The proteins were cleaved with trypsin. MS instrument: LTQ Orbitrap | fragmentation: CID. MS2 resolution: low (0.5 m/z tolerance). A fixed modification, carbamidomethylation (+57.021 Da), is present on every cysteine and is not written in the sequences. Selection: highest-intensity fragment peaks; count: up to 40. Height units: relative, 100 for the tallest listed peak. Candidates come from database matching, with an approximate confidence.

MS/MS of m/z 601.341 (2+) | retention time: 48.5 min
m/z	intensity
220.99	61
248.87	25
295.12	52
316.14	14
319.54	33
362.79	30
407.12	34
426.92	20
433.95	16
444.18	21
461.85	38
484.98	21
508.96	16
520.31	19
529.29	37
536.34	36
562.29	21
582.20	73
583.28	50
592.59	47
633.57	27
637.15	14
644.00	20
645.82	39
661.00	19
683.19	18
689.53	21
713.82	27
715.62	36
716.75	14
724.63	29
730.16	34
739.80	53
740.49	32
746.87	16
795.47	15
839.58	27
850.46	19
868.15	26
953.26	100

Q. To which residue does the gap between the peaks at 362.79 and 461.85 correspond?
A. The observed gap, 99.06, agrees with the residue mass of valine (V), 99.07.

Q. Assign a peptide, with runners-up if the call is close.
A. TFNVGYLFLK (near certain)

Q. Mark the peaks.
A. a2 (220.99), b2 (248.87), b3 (362.79), y3 (407.12), a4 (433.95), b4-H2O (444.18), b4 (461.85), y4 (520.31), y5 (683.19), y6 (740.49), y8 (953.26)

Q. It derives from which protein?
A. Transposase (C8U37_1391, A0A2T5I6U8), residues 89 to 98.